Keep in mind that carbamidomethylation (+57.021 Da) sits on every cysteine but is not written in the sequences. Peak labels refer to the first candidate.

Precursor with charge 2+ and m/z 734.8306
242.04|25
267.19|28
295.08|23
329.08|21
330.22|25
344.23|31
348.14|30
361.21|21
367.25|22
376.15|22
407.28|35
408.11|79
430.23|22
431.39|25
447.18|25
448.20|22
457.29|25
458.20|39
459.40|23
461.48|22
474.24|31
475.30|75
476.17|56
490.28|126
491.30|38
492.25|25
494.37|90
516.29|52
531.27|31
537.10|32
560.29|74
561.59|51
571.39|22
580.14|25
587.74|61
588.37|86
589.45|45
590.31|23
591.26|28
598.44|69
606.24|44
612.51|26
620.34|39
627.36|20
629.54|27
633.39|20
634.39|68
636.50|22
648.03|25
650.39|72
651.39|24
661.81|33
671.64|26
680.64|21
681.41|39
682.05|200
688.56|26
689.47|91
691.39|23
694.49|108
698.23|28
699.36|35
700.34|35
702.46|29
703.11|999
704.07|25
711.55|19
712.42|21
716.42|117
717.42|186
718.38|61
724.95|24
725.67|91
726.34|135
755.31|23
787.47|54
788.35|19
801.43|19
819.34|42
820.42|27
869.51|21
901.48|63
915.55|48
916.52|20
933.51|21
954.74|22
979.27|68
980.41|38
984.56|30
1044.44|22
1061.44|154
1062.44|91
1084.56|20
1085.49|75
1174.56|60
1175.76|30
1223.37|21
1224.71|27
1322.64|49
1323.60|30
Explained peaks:
m/z 267.19: a2
m/z 295.08: b2
m/z 408.11: b3
m/z 490.28: y4
m/z 491.30: y4 isotope
m/z 633.39: y5-NH3
m/z 650.39: y5
m/z 651.39: y5 isotope
m/z 682.05: b5
m/z 725.67: precursor-H2O^2
m/z 787.47: y6
m/z 788.35: y6 isotope
m/z 801.43: b6-H2O
m/z 819.34: b6
m/z 820.42: b6 isotope
m/z 901.48: y7
m/z 979.27: b7
m/z 980.41: b7 isotope
m/z 1044.44: y8-NH3
m/z 1061.44: y8
m/z 1062.44: y8 isotope
m/z 1174.56: y9
m/z 1223.37: b9
m/z 1322.64: b10
m/z 1323.60: b10 isotope
Best match: M(ox)FICNHCPFVK
P(correct): 99%
Alternatives: n/a
Mods: oxidation on M1
Calculated monoisotopic mass: 1467.6461 Da
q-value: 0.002
From protein: Peroxiredoxin (HNR31_002113, A0A7V9Z7E9)
Position in protein: 43-53
Measured neutral mass: 1467.647 Da
Cleavage: one end was not made by the enzyme
Residues whose order the peaks leave open: M1-F2, P8-F9

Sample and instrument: The sample under study is from Thermaerobacillus caldiproteolyticus. The sample: strain: 1A02591; material: culture supernatant (secretome); medium: casein medium (0.3% casein, 0.2% yeast extract, artificial seawater, pH 7.5); time: 12 h growth at 55°C; extract: TCA/acetone precipitated proteins, trypsin digest; genome: JAEILW000000000. The proteins were cleaved with trypsin. Tandem mass spectra were obtained on LTQ Orbitrap Elite by means of CID fragmentation. Low-resolution MS/MS; allow 0.5 m/z on fragment masses.